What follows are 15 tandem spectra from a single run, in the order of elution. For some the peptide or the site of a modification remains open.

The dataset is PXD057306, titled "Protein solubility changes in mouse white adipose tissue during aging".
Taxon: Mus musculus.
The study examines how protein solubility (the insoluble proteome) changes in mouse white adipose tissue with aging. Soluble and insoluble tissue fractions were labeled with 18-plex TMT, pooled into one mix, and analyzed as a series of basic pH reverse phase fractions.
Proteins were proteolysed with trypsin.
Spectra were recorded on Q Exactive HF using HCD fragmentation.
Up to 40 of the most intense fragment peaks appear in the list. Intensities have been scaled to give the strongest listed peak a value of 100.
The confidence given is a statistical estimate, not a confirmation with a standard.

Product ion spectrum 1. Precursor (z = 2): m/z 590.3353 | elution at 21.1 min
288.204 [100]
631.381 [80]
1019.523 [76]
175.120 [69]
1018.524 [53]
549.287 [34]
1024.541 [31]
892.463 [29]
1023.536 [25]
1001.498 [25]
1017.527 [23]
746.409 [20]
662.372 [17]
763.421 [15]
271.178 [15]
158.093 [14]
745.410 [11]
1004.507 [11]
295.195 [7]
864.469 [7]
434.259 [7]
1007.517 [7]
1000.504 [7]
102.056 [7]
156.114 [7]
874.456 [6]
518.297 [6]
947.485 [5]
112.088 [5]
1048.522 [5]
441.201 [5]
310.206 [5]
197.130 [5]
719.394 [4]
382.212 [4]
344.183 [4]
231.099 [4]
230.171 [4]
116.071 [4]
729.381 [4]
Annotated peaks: 102.056 [imm E]; 112.088 [imm R-NH3]; 158.093 [y1-NH3+]; 175.120 [y1+]; 231.099 [int(TE)]; 271.178 [y2-NH3+]; 288.204 [y2+]; 344.183 [int(LTE)]; 434.259 [b1+]; 518.297 [y4+]; 549.287 [b2+]; 631.381 [y5+]; 662.372 [b3+]; 729.381 [y6-NH3+]; 745.410 [b4-H2O+]; 746.409 [y6+]; 763.421 [b4+]; 864.469 [a5+]; 874.456 [b5-H2O+]; 892.463 [b5+]
Best hit: [+304.2071]-EDLTEIR
Probability correct: 85%

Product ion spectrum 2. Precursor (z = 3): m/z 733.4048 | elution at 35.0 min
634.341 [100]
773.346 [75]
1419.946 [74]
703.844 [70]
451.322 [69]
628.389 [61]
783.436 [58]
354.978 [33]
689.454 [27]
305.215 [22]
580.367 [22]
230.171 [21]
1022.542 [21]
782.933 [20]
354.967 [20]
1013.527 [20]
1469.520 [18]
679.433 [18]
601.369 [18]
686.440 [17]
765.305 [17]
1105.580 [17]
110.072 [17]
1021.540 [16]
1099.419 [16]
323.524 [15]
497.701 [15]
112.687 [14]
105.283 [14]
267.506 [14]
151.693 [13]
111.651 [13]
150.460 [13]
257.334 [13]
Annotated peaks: 305.215 [tag ion]; 451.322 [y1+]; 580.367 [y2+]; 634.341 [b3+]; 679.433 [y3+]; 703.844 [b10++]; 782.933 [y11++]; 1105.580 [b7+]
Best hit: [+304.2071]-VDDTRVDADDIVEK[+304.2071]
Probability correct: 90%

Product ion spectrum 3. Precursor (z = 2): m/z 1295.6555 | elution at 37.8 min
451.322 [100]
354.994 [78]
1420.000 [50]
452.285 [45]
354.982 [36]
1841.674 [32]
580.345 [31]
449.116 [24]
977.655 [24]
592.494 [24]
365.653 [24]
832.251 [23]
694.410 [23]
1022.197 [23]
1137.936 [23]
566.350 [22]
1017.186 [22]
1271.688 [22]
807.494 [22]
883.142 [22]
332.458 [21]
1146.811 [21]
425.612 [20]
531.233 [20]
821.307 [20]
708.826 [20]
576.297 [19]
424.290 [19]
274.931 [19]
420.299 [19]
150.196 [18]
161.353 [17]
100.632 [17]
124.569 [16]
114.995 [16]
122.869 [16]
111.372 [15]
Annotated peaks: 424.290 [a1+]; 451.322 [y1+]; 452.285 [b1+]; 566.350 [y2+]; 580.345 [b2+]; 694.410 [y3+]; 807.494 [y4+]
Best hit: [+304.2071]-FQSEEQQQTEDELQDK[+304.2071]
Probability correct: 90%

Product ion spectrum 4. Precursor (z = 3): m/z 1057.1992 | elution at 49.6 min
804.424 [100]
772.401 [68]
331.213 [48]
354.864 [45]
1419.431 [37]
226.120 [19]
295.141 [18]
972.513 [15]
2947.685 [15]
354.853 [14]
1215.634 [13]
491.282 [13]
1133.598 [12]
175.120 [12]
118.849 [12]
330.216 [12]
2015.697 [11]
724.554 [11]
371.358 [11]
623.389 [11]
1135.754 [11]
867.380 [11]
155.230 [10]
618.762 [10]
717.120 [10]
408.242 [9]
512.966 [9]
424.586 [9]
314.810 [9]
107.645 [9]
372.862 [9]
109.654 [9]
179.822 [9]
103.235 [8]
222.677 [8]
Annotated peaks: 175.120 [y1+]; 491.282 [b2+]; 772.401 [y7+]; 804.424 [b5+]; 972.513 [y9+]; 1215.634 [b9+]
Best hit: [+304.2071]-DAQGQPQSVPIEGDENEVTVPGLESNR
Probability correct: 60%

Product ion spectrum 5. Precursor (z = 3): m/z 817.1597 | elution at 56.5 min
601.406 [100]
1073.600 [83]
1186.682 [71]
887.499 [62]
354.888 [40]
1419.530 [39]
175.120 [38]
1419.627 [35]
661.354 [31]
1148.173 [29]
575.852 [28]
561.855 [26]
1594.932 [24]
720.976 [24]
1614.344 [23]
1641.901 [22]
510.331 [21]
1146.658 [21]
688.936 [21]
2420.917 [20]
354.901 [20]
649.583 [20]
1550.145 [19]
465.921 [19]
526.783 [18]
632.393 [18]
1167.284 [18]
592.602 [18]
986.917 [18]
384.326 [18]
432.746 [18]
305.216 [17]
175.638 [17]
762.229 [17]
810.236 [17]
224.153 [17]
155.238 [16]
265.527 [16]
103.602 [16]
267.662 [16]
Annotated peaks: 175.120 [y1+]; 305.216 [tag ion]; 510.331 [b4++]; 575.852 [b5++]; 601.406 [y5+]; 632.393 [b6++]; 688.936 [b7++]; 887.499 [y8+]; 1073.600 [y10+]; 1186.682 [y11+]; 1641.901 [y15+]
Best hit: [+304.2071]-AK[+304.2071]PNMIISVNGDLVTIR
Probability correct: 99%

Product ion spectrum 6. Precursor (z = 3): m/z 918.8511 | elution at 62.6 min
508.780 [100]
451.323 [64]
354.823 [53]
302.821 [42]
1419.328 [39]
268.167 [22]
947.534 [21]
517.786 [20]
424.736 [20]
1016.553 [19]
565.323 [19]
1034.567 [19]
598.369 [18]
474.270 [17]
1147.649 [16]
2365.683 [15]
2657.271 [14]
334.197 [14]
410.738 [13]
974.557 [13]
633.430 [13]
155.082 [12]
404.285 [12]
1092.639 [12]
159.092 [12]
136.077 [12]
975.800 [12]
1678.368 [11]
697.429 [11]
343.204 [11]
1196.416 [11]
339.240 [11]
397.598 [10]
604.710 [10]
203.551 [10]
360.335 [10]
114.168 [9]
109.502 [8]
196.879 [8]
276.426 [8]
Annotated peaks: 136.077 [imm Y]; 155.082 [int(PG)]; 159.092 [imm W]; 268.167 [int(PGL)]; 334.197 [b4-H2O++]; 343.204 [b4++]; 424.736 [b5++]; 451.323 [y1+]; 474.270 [b6++]; 508.780 [b7-H2O++]; 517.786 [b7++]; 565.323 [b8-H2O++]; 598.369 [b3+]; 633.430 [y3-CH4SO+]; 697.429 [y3+]; 947.534 [b6+]; 1016.553 [b7-H2O+]; 1034.567 [b7+]; 1147.649 [b8+]
Best hit: [+304.2071]-HGVSYVSLWPGLVQTEM[+15.9949]VK[+304.2071]
Probability correct: 90%

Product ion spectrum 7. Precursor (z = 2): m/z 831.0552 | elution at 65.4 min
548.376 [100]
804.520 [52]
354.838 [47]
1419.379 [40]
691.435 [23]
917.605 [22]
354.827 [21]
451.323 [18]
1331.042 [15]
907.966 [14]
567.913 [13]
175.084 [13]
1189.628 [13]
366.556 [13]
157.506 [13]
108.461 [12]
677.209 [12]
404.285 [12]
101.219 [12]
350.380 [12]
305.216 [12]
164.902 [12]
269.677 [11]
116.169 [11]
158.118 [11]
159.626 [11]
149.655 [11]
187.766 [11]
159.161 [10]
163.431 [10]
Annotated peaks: 305.216 [tag ion]; 404.285 [b1+]; 451.323 [y1+]; 548.376 [y2+]; 691.435 [b4+]; 804.520 [b5+]; 917.605 [b6+]
Best hit: [+304.2071]-VSSLLLPVPK[+304.2071]
Probability correct: 85%

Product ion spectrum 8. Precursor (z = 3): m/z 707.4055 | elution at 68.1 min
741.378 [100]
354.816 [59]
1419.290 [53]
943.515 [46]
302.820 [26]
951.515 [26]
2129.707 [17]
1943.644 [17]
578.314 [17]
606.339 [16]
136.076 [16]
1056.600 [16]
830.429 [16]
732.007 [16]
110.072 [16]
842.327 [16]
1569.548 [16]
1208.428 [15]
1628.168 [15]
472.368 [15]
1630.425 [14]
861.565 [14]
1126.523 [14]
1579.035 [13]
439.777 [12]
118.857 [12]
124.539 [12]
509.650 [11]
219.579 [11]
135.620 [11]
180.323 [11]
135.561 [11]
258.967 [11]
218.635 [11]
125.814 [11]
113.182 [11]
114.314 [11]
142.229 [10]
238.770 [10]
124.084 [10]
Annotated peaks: 110.072 [imm H]; 136.076 [imm Y]; 578.314 [b3+]; 606.339 [y6+]; 741.378 [b4+]; 830.429 [y8+]; 943.515 [y9+]; 951.515 [b6+]; 1056.600 [y10+]
Best hit: [+304.2071]-ESGYPLIILSHGLGGFR
Probability correct: 90%

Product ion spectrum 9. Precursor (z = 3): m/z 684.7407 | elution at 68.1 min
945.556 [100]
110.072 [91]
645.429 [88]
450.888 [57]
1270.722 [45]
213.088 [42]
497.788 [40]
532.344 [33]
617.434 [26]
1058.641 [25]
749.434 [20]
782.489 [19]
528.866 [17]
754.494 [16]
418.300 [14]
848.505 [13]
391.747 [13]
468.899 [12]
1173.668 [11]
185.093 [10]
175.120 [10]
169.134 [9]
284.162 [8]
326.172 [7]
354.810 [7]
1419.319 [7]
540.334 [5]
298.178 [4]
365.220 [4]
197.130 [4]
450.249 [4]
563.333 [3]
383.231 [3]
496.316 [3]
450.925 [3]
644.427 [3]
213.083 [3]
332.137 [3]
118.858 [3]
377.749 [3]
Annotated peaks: 110.072 [imm H]; 169.134 [int(PV-CO)]; 175.120 [y1+]; 185.093 [int(PD-CO)]; 197.130 [int(PV)]; 213.088 [int(PD)]; 284.162 [int(PVS)]; 326.172 [int(PDI)]; 383.231 [int(PVSV)]; 391.747 [b5++]; 418.300 [b1+]; 450.249 [y4+]; 496.316 [int(PVSVI)]; 497.788 [b7++]; 532.344 [b3+]; 563.333 [y5+]; 617.434 [a4+]; 645.429 [b4+]; 749.434 [y7+]; 754.494 [a5+]; 782.489 [b5+]; 848.505 [y8+]; 945.556 [y9+]; 1058.641 [y10+]; 1173.668 [y11+]; 1270.722 [y12+]
Best hit: [+304.2071]-IGGLHPDIPVSVIFGAR
Probability correct: 99%

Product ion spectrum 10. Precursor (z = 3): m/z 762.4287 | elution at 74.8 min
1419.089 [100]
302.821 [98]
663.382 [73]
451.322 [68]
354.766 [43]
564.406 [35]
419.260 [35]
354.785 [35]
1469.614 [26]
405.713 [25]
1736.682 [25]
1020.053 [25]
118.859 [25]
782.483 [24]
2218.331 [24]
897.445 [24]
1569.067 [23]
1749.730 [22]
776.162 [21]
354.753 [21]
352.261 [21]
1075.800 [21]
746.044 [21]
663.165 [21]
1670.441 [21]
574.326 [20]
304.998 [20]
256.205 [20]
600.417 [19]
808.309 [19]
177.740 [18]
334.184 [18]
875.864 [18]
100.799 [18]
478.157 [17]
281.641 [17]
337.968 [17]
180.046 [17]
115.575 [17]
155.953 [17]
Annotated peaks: 419.260 [b1+]; 451.322 [y1+]; 564.406 [y2+]; 663.382 [b3+]; 782.483 [y4+]; 897.445 [b5+]
Best hit: [+304.2071]-NPFM[+15.9949]SPLLAPDSMLK[+304.2071]
Probability correct: 90%

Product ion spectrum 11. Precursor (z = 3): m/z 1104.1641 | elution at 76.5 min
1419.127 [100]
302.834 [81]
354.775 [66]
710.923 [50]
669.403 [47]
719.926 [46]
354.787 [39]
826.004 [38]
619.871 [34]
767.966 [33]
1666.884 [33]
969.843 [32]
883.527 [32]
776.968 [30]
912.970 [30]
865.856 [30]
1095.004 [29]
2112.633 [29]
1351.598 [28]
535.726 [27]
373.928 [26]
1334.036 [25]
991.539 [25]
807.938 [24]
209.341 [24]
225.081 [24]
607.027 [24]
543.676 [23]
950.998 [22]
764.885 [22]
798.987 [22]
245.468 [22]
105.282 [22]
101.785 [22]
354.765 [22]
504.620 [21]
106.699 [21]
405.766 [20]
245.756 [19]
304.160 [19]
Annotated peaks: 535.726 [y10++]; 1419.127 [b25++]
Best hit: [+304.2071]-RTSPSEGAM[+15.9949]ANDESAEVMGDGESAHDSPR
Probability correct: 35%
Also possible: [+304.2071]-RTSPSEGAMANDESAEVM[+15.9949]GDGESAHDSPR (25%)

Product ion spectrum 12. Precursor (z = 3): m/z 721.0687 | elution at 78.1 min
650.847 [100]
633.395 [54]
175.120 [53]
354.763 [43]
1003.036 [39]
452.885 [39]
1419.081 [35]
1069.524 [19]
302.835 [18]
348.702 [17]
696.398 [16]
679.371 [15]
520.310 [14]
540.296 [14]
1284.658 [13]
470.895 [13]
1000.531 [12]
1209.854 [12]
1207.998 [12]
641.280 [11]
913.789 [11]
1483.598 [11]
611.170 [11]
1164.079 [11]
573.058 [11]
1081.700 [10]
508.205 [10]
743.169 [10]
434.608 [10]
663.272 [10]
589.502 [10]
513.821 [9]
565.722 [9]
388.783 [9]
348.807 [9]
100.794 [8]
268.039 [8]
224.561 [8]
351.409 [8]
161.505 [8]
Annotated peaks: 175.120 [y1+]; 348.702 [y5++]; 520.310 [b3+]; 540.296 [y4+]; 633.395 [b4+]; 650.847 [y10++]; 679.371 [y5-NH3+]; 696.398 [y5+]; 1069.524 [y8-NH3+]
Best hit: [+304.2071]-ASGIIDTLFQDRFFAR
Probability correct: 90%

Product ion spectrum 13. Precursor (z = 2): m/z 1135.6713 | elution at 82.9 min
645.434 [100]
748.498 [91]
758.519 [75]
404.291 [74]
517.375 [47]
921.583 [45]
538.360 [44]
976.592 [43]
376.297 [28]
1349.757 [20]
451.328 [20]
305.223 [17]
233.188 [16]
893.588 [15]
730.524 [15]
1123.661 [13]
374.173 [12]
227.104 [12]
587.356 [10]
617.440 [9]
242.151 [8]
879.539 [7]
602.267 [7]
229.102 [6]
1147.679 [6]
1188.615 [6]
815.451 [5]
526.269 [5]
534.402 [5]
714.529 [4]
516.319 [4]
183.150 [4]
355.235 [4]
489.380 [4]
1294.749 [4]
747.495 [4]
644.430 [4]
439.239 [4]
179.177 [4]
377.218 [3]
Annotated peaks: 227.104 [int(PE)]; 229.102 [int(PM)]; 242.151 [int(IQ)]; 355.235 [int(IQL)]; 374.173 [int(PEF)]; 376.297 [a1+]; 404.291 [b1+]; 439.239 [int(PMPI)]; 451.328 [y1+]; 489.380 [a2+]; 517.375 [b2+]; 538.360 [y2+]; 602.267 [int(PEFPM)]; 617.440 [a3+]; 645.434 [b3+]; 730.524 [a4+]; 748.498 [y4+]; 758.519 [b4+]; 879.539 [y5+]; 893.588 [a5+]; 921.583 [b5+]; 976.592 [y6+]; 1123.661 [y7+]; 1147.679 [b7+]; 1294.749 [b8+]; 1349.757 [y9+]
Best hit: [+304.2071]-VIQLYPEFPMPISK[+304.2071]
Probability correct: 99%

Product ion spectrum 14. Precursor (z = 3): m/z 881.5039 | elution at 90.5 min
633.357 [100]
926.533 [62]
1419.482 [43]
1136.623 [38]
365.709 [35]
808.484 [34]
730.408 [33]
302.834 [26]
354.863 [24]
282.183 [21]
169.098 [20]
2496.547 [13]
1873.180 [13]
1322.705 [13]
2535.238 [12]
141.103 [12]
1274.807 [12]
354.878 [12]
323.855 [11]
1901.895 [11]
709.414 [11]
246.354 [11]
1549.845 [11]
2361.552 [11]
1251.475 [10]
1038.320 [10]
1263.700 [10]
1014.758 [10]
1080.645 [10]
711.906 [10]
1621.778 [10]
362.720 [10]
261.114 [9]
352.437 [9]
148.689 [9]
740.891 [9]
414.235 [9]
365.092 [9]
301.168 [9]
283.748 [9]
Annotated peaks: 282.183 [int(PAL)]; 633.357 [b3+]; 709.414 [y7+]; 730.408 [b4+]; 808.484 [y8+]; 926.533 [b6+]; 1136.623 [y11+]; 1322.705 [y12+]
Best hit: [+304.2071]-VNDPPVPALLWAQEVGHVLAGR
Probability correct: 90%

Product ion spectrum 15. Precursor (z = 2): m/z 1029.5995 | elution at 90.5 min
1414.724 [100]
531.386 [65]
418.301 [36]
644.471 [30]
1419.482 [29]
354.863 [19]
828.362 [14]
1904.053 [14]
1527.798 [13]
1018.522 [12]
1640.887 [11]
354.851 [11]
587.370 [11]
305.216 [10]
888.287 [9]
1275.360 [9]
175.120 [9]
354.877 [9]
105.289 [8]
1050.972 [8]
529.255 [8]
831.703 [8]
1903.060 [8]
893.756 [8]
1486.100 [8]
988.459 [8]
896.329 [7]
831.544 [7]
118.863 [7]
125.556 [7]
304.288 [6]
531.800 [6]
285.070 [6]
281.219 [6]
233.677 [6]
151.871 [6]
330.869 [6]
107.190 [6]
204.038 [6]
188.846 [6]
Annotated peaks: 175.120 [y1+]; 305.216 [tag ion]; 418.301 [b1+]; 531.386 [b2+]; 587.370 [y4+]; 644.471 [b3+]; 1018.522 [y8+]; 1414.724 [y12+]; 1527.798 [y13+]; 1640.887 [y14+]
Best hit: [+304.2071]-LLIPVAEGMNEIWLR
Probability correct: 90%